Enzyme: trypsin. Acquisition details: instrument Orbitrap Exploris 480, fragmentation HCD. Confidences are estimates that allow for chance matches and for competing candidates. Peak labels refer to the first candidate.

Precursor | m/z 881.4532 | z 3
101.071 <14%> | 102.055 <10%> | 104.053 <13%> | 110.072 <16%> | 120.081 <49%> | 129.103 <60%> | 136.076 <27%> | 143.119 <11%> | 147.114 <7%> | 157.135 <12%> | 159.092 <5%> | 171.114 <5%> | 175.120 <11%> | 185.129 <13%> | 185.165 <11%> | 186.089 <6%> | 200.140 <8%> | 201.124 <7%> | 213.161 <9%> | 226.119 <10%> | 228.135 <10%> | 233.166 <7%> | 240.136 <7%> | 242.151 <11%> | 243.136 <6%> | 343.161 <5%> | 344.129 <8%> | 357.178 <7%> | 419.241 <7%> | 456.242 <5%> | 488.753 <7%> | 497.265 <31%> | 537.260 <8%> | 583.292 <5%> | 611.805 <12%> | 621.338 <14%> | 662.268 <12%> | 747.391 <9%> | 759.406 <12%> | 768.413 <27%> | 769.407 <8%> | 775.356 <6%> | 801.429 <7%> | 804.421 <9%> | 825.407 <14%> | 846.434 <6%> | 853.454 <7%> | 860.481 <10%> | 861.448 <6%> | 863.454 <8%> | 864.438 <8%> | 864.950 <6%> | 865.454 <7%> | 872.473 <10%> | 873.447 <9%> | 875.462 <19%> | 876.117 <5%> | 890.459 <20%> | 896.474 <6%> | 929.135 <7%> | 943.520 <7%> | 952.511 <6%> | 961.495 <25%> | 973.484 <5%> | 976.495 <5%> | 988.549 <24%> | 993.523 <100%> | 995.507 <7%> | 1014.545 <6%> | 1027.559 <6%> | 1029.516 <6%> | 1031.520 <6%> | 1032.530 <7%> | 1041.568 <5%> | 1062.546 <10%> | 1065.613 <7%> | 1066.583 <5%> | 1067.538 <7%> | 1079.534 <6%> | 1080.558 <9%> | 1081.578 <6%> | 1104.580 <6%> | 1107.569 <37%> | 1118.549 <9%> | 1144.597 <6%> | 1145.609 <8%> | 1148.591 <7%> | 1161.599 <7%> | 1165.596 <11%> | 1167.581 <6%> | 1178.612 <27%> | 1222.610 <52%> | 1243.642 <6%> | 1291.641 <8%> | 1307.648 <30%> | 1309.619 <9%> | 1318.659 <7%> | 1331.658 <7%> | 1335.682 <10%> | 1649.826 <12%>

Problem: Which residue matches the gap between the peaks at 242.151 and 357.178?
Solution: Delta = 115.027; match: aspartate (D) (residue mass 115.027).

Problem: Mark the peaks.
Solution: 175.120 y_1+ +R; 419.241 y_3+ +LM; 621.338 y_5+ +TT; 768.413 y_6+ +F; 896.474 y_7+ +Q; 993.523 y_8+ +P; 497.265 y_8++; 1107.569 y_9+ +N; 1178.612 y_10+ +A; 1307.648 y_11+ +E; 185.129 b_2+ +AL; 242.151 b_3+ +G; 357.178 b_4+ +D; 759.406 b_7+ +RFV; 890.459 b_8+ +M; 961.495 b_9+ +A; 1165.596 b_11+ +FG; 583.292 b_11++; 1222.610 b_12+ +G; 611.805 b_12++; 1335.682 b_13+ +I; 1649.826 b_16+ +EAN; 825.407 b_16++; 976.495 y_8-NH3+; 488.753 y_8-NH3++; 1318.659 b_13-NH3+; 157.135 a_2+; 143.119 internal LG-CO; 171.114 internal LG; 186.089 internal AN; 226.119 internal PQ; 228.135 internal GGI; 243.136 internal IE; 101.071 Imm-Q; 102.055 Imm-E; 104.053 Imm-M; 120.081 Imm-F

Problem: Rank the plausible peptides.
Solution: ALGDRFVMAFGGIEANPQFTTLMR
Confidence: 99%

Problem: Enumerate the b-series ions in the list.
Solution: b2, b3, b4, b7, b8, b9, b11, b12, b13 and b16.

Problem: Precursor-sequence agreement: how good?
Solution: Theoretical m/z 881.4454; mass error +8.8 ppm.